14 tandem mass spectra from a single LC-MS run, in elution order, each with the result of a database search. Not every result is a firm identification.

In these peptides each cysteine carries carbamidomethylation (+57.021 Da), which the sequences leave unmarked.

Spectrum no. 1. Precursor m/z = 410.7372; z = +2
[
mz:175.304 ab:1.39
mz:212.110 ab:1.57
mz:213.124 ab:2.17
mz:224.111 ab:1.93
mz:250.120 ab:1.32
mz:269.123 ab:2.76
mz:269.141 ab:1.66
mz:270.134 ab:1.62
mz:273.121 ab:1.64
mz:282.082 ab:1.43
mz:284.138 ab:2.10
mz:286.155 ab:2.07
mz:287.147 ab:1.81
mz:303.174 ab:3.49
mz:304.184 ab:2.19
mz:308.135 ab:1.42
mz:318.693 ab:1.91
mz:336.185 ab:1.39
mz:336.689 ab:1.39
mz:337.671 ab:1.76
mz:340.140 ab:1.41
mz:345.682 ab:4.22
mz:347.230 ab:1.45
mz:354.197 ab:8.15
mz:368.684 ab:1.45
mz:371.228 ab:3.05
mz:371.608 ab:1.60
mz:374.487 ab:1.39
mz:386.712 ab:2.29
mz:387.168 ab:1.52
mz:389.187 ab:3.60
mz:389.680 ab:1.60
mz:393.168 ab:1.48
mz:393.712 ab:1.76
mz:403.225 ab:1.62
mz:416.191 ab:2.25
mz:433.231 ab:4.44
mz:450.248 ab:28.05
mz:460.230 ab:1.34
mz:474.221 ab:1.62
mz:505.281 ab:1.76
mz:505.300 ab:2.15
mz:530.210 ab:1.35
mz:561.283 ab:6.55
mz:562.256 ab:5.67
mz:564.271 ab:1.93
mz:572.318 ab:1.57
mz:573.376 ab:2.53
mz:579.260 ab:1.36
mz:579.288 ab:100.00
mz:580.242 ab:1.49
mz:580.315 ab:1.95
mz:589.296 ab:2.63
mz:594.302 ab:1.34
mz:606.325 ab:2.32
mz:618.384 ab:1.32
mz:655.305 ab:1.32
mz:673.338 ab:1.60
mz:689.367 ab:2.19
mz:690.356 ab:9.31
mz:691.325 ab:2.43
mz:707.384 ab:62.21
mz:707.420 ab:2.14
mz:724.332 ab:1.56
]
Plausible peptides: none found

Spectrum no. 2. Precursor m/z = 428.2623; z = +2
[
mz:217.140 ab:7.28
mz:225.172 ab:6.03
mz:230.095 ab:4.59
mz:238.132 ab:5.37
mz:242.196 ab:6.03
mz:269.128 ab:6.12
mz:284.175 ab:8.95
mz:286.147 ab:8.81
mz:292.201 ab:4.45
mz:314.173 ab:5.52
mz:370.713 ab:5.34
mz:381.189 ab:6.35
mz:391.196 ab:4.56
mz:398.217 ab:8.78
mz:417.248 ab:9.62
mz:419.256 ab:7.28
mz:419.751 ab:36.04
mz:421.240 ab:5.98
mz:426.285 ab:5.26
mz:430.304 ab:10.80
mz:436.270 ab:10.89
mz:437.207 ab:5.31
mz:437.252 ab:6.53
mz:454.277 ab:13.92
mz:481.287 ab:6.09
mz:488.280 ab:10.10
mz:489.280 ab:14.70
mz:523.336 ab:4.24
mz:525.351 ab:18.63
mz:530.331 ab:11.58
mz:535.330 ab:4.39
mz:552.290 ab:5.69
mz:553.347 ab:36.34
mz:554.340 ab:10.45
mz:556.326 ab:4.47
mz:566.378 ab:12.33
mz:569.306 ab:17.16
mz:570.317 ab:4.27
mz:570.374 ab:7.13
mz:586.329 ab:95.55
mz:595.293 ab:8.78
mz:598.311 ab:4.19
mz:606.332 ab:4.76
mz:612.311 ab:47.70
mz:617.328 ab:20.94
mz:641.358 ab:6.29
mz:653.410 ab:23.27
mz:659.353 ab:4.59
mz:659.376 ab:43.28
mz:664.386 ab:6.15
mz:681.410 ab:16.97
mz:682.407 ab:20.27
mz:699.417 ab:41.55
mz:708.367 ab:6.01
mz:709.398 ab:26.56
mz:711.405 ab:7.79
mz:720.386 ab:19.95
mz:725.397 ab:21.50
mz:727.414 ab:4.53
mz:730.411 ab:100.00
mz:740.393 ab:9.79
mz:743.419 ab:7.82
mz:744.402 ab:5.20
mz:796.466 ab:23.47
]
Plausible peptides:
1. RLPSVQR (prob. 98%)
Monoisotopic mass: 854.5086 Da | Residues whose order the peaks leave open: none
Peak assignments:
489.280  y4
586.329  y5
699.417  y6
454.277  b4
553.347  b5
681.410  b6
286.147  y2-NH3
569.306  y5-NH3
436.270  b4-H2O
437.252  b4-NH3
535.330  b5-H2O
664.386  b6-NH3
242.196  a2
426.285  a4
525.351  a5
653.410  a6
419.256  precursor-H2O^2+
419.751  precursor-NH3^2+

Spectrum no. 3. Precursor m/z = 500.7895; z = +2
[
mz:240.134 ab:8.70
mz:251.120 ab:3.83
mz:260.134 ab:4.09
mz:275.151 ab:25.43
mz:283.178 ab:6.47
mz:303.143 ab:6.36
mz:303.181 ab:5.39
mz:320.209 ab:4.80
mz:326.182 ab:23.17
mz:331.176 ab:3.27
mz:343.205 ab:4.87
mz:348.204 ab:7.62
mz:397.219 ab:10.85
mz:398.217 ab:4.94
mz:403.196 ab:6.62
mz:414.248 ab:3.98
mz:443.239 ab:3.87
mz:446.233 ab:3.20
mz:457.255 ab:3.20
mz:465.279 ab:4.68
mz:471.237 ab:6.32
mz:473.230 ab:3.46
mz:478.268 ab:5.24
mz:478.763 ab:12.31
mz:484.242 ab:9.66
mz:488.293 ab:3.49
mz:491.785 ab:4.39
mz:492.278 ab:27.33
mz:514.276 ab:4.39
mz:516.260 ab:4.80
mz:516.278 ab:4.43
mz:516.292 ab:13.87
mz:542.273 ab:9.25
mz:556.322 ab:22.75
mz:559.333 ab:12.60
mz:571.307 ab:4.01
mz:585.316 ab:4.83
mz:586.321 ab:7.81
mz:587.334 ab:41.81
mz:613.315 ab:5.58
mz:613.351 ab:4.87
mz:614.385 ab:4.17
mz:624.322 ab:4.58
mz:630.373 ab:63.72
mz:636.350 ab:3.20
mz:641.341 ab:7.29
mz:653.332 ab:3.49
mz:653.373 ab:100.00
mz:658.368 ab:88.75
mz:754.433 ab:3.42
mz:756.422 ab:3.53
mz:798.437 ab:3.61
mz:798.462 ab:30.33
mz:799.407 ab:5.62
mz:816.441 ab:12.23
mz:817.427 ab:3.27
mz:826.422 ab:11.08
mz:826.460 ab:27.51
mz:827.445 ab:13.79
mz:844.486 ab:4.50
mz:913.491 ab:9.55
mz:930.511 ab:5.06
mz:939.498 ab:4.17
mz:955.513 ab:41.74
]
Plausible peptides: no confident match

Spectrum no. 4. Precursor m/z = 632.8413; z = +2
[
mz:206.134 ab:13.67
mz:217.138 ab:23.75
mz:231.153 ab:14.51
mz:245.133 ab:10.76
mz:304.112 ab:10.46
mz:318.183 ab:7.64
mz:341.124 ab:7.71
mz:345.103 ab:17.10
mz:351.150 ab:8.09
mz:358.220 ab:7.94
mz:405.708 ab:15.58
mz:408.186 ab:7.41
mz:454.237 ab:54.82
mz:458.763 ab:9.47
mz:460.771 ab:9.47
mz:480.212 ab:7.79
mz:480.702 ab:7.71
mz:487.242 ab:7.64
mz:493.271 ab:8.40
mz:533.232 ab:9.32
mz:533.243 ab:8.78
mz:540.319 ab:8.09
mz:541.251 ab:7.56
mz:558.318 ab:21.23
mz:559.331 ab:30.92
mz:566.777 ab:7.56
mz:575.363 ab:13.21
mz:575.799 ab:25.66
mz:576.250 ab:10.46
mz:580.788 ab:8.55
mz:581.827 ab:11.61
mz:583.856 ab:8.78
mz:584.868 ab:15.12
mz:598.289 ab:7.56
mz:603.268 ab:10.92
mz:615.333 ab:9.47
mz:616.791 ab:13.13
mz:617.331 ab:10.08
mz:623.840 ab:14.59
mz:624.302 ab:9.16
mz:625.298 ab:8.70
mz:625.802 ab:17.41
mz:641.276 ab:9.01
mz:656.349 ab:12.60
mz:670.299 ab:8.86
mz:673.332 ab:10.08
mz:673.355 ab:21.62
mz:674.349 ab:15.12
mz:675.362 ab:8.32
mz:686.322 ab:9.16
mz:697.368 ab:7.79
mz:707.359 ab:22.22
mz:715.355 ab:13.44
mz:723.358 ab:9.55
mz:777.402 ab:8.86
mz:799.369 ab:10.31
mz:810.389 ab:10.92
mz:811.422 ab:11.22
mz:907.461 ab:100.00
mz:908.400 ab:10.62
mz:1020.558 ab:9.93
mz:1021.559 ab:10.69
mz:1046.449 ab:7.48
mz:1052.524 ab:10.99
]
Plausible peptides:
1. IMLPHDPKEGK (prob. 85%)
Monoisotopic mass: 1263.6645 Da | Residues whose order the peaks leave open: I1-M2, P7-K11
Peak assignments:
558.318  y5
673.355  y6
405.708  y7^2+
907.461  y8
454.237  y8^2+
1020.558  y9
245.133  b2
358.220  b3
707.359  b6
540.319  y5-H2O
217.138  a2
623.840  precursor-H2O^2+
1021.559  y9 isotope

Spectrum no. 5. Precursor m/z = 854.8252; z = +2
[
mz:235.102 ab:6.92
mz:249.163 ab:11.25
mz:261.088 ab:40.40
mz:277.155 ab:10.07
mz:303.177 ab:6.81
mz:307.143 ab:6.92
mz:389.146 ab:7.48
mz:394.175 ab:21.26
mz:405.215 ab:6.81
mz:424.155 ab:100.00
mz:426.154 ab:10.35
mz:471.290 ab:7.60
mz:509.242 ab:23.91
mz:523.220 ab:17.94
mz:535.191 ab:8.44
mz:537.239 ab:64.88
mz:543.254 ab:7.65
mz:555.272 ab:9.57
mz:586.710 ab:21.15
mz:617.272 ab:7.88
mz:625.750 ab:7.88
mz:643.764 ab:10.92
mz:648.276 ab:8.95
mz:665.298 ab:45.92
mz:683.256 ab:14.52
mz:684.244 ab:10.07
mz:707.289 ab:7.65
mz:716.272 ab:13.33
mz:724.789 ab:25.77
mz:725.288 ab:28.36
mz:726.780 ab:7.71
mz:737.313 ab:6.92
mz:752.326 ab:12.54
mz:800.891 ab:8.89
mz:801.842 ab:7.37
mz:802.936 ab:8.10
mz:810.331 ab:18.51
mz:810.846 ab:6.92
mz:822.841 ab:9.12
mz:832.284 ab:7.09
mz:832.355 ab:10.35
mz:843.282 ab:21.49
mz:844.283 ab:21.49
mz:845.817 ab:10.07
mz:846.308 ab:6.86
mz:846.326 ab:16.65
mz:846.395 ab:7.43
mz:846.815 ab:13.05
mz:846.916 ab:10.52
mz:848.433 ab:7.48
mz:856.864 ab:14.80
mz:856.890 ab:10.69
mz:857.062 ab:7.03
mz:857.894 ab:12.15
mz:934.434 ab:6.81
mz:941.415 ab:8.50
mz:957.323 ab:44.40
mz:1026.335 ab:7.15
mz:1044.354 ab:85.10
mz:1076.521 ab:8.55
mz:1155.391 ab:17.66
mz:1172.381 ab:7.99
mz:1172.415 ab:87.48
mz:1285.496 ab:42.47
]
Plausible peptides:
1. MDYIQTNCCESCK (prob. 85%)
Monoisotopic mass: 1707.6361 Da | Residues whose order the peaks leave open: M1-I4, Q5-T6, C9-E10, C12-K13
Peak assignments:
307.143  y2
394.175  y3
683.256  y5
843.282  y6
957.323  y7
523.220  b4
752.326  b6
845.817  precursor-H2O^2+
846.308  precursor-NH3^2+
844.283  y6 isotope
846.326  precursor-H2O^2+ isotope
846.815  precursor-NH3^2+ isotope

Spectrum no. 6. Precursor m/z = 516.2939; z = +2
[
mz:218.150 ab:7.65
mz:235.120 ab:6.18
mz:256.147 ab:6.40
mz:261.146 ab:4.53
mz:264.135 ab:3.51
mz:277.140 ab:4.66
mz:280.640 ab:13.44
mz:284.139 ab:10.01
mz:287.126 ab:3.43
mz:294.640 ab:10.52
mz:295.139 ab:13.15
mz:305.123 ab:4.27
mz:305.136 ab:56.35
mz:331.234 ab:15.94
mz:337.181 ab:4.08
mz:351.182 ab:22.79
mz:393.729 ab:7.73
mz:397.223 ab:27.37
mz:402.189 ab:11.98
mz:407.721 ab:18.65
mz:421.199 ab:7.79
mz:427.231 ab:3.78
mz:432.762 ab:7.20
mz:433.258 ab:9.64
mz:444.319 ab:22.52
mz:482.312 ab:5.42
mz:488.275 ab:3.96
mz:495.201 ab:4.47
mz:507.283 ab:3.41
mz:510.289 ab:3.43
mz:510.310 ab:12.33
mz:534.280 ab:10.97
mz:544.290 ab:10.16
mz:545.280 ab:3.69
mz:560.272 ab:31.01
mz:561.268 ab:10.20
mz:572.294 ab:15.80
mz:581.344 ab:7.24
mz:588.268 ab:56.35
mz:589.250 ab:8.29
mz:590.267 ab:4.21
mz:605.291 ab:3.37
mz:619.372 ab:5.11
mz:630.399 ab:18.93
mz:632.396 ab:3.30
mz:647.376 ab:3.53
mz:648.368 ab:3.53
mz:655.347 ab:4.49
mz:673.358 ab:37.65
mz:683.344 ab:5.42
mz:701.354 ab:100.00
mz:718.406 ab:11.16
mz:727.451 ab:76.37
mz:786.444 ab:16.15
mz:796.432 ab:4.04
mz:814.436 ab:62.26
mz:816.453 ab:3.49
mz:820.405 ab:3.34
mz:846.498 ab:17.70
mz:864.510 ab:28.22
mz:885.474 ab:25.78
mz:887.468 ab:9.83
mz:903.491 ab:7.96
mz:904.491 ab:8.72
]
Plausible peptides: no reliable match

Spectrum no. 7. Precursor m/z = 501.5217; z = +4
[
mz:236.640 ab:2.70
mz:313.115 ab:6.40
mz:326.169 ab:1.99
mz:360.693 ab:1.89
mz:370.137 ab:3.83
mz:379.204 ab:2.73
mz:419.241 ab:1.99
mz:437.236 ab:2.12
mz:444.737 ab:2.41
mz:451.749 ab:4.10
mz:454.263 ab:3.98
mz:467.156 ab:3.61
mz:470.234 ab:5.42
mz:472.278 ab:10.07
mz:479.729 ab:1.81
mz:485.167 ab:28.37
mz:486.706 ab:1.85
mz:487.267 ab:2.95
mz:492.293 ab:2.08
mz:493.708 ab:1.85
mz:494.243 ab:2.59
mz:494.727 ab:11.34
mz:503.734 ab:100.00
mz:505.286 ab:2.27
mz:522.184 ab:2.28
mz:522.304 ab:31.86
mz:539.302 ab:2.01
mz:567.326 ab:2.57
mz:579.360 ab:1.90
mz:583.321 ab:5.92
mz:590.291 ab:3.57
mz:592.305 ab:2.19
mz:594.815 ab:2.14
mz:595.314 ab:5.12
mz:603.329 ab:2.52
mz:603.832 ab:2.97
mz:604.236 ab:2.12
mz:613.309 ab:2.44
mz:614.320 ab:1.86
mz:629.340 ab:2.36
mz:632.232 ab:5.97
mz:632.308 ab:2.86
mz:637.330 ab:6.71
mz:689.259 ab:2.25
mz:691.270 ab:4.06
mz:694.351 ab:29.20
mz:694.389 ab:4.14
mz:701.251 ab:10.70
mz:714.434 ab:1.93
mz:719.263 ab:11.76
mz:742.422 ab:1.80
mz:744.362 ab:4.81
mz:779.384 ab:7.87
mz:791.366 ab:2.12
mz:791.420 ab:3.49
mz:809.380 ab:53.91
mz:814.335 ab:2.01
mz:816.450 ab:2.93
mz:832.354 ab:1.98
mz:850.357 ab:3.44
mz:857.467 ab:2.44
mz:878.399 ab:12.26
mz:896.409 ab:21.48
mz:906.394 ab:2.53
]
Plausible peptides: no reliable match

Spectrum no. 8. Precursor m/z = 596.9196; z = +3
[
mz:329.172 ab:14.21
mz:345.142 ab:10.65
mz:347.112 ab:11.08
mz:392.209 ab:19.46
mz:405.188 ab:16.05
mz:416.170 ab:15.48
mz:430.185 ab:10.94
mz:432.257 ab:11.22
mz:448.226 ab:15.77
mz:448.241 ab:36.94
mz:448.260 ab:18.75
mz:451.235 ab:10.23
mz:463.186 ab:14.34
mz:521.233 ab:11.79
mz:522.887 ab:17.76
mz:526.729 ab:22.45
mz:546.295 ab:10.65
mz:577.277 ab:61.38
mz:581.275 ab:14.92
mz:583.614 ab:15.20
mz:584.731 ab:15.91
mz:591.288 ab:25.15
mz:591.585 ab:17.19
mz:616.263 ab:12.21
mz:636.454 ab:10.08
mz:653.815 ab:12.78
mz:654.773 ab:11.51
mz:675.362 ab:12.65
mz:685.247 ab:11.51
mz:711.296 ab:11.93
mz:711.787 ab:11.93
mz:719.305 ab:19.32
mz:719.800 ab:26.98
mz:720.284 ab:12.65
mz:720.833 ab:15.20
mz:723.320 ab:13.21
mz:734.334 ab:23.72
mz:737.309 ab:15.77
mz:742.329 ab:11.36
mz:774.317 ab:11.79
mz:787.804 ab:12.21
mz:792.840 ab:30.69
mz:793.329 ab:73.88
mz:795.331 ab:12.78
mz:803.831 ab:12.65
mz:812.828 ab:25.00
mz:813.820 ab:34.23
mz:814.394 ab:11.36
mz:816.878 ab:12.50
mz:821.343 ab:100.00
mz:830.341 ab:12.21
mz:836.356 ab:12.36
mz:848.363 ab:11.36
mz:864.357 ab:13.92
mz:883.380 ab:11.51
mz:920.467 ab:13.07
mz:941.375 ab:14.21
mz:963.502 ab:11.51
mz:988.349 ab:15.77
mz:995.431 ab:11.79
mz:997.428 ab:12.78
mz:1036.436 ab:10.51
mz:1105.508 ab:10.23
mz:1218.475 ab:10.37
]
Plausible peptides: none found

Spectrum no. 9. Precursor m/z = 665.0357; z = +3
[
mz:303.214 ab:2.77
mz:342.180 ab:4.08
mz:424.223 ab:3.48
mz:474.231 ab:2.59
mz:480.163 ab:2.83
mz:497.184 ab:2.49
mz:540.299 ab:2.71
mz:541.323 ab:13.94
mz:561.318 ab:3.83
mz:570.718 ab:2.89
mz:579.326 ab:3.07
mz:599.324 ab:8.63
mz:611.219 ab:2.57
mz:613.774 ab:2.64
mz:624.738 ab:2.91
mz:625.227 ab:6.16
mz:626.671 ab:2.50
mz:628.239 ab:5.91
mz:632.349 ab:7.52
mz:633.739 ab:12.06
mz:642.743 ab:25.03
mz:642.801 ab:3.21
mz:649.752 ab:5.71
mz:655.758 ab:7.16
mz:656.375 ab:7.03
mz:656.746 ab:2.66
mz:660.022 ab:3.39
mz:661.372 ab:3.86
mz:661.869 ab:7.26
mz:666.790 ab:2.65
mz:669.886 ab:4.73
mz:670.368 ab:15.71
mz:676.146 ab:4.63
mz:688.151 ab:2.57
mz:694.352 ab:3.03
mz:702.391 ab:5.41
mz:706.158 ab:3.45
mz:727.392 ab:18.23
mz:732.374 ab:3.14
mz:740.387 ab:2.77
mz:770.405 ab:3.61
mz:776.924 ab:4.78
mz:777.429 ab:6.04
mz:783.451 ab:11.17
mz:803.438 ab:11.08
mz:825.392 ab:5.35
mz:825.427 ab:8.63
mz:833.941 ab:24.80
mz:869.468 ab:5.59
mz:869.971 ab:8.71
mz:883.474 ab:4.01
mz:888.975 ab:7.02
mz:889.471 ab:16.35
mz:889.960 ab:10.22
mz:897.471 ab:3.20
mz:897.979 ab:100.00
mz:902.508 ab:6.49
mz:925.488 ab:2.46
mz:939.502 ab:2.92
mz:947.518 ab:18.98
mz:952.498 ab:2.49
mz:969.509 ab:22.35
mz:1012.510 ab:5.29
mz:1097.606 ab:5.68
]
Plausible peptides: unknown

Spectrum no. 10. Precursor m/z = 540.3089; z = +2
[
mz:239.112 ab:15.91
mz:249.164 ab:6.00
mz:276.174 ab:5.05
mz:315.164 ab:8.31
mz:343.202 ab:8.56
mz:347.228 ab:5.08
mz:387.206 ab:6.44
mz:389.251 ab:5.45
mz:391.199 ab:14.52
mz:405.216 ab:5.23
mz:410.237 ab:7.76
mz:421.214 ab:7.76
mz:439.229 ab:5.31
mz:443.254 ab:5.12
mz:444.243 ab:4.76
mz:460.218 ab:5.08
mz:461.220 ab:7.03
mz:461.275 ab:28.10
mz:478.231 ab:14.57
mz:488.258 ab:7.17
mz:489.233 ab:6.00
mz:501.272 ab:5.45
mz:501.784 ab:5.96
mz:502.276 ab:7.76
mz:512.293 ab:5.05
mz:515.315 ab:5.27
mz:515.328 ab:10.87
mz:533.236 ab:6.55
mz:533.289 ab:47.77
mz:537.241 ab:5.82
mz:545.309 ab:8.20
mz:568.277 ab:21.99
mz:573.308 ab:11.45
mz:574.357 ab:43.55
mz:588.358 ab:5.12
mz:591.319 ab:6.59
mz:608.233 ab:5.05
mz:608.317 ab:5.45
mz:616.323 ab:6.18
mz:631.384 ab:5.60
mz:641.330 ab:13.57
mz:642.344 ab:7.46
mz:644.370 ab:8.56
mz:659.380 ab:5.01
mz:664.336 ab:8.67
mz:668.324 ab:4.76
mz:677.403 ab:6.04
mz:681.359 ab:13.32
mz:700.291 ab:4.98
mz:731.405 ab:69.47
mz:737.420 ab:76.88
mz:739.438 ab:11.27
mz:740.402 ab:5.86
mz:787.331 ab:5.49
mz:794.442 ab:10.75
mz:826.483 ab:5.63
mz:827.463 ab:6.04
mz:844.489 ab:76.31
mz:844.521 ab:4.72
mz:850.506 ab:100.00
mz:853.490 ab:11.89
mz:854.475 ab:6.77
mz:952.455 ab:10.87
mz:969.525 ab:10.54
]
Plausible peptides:
1. TQIYINSIK (prob. 80%)
2. TQLYINSIK (prob. 10%)
Peak assignments under the best match:
347.228  y3
461.275  y4
574.357  y5
737.420  y6
850.506  y7
343.202  b3
443.254  y4-H2O
444.243  y4-NH3
488.258  b4-H2O
489.233  b4-NH3
391.199  int(YIN)
405.216  int(QIY)
478.231  int(YINS)

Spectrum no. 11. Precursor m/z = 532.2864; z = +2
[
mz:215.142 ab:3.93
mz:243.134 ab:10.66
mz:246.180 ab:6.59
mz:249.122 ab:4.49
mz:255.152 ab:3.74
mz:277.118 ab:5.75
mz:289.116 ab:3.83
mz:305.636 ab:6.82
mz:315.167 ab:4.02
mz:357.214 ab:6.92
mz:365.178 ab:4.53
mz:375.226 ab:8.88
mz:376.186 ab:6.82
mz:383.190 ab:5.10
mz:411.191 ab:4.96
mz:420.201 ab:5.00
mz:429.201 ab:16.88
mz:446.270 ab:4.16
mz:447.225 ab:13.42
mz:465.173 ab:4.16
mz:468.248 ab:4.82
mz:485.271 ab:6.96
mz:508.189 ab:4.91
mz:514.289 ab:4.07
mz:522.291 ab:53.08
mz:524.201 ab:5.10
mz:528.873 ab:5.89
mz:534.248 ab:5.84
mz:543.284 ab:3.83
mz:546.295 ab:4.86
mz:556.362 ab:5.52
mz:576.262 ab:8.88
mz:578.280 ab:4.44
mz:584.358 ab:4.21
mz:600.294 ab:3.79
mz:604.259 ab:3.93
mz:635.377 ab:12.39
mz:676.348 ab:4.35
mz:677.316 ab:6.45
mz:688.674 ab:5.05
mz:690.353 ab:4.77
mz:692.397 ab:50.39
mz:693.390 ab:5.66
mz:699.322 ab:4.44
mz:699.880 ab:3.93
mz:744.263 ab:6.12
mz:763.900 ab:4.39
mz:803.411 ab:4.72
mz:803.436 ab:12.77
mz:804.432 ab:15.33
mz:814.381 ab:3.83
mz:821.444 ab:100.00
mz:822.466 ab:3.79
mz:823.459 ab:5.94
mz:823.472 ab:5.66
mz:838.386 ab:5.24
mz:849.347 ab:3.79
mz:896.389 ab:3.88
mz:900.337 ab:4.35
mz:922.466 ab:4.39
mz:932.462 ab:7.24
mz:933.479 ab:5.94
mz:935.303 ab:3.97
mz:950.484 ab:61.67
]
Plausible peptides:
1. IEEGIFEVK (prob. 98%)
Monoisotopic mass: 1062.5597 Da | Residues whose order the peaks leave open: V8-K9
Peak assignments:
246.180  y2
375.226  y3
522.291  y4
635.377  y5
692.397  y6
821.444  y7
950.484  y8
243.134  b2
429.201  b4
357.214  y3-H2O
803.436  y7-H2O
932.462  y8-H2O
411.191  b4-H2O
215.142  a2
249.122  int(FE-CO)
277.118  int(FE)
376.186  int(FEV)
447.225  int(EGIF)

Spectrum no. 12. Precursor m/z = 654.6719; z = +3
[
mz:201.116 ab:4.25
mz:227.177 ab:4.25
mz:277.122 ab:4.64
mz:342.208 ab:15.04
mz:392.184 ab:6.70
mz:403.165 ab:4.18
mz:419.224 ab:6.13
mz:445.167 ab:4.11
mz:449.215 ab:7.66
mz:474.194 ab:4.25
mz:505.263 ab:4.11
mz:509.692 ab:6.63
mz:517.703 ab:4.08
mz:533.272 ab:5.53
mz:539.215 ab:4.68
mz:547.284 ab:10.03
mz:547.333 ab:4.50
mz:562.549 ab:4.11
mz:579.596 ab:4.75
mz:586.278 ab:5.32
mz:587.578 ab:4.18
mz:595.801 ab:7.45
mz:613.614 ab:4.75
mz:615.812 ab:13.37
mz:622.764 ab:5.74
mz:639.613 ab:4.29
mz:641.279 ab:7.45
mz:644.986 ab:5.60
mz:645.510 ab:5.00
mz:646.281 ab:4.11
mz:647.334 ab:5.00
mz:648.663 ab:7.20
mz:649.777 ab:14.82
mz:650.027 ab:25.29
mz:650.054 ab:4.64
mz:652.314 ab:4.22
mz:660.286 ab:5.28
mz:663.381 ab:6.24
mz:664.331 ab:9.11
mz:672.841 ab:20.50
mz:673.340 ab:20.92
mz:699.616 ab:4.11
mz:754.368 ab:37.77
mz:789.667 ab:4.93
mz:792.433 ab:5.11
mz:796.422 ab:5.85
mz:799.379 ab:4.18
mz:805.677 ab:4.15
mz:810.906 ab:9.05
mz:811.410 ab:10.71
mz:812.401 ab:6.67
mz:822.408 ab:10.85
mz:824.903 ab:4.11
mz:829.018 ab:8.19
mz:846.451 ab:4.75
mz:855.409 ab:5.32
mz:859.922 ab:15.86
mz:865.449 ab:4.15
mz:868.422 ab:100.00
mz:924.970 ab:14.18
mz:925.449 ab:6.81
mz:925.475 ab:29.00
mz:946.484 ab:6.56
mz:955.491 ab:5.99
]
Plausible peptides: unknown

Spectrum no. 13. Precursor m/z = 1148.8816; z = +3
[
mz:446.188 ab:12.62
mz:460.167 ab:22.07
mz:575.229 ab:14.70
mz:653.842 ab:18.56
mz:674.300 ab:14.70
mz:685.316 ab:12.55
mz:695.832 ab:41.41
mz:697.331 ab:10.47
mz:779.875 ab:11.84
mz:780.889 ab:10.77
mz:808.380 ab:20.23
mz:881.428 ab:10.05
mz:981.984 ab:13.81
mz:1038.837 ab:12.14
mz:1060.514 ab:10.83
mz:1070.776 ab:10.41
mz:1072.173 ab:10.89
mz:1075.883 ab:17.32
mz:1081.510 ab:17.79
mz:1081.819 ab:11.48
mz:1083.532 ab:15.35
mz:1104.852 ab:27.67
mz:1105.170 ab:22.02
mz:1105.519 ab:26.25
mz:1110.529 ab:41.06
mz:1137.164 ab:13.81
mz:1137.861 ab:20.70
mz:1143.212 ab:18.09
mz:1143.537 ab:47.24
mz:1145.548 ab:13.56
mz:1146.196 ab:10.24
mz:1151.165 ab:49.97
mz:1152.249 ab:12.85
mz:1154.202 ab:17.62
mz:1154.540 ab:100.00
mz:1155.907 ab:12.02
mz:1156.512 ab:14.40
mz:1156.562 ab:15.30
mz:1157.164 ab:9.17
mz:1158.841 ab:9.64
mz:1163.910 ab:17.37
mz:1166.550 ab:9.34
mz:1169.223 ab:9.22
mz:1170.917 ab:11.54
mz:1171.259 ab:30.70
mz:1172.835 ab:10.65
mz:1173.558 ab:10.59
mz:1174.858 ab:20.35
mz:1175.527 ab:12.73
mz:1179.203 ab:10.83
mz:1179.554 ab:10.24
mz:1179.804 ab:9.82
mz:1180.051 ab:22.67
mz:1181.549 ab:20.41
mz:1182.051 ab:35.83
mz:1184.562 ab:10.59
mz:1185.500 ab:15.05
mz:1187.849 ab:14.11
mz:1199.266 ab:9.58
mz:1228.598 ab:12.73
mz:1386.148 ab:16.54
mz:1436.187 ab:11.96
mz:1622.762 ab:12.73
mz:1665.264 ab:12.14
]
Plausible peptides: unidentified

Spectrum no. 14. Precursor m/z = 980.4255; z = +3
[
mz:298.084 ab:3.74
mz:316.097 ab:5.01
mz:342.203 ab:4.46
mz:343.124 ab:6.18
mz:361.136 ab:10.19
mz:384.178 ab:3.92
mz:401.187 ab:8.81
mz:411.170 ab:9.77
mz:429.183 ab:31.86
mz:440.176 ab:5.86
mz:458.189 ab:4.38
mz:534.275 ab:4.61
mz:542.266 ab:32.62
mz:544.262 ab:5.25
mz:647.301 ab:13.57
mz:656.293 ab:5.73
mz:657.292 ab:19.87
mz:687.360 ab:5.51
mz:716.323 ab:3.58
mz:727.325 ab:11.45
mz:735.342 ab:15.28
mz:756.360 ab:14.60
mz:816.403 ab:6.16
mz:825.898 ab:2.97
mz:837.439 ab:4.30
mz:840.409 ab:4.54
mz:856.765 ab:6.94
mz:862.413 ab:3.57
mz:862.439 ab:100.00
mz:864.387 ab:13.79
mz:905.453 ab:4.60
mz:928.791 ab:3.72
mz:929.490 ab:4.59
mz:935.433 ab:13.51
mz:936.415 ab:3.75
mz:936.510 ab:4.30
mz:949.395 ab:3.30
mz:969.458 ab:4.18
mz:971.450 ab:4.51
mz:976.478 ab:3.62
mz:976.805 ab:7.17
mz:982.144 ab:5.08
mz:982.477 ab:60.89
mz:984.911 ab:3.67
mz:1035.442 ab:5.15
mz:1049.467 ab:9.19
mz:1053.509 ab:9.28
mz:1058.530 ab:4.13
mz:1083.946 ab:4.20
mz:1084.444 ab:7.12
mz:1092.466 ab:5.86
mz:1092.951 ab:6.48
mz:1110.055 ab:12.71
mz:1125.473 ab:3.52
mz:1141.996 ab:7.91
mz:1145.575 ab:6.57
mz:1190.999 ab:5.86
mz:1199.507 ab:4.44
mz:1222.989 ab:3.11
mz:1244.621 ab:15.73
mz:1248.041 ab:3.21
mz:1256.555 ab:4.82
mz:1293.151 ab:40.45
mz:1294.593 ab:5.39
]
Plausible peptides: none found

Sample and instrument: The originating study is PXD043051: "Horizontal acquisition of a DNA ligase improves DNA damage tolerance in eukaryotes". Sample: Adineta vaga. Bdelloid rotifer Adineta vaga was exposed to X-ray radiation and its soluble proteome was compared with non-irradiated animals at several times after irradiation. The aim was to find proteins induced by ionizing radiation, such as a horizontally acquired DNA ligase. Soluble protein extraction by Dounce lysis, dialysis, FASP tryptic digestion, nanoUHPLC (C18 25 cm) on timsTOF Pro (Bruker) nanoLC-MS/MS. Experimental condition: material: whole animal soluble protein extract. Proteolysis: trypsin. Instrument | timsTOF Pro.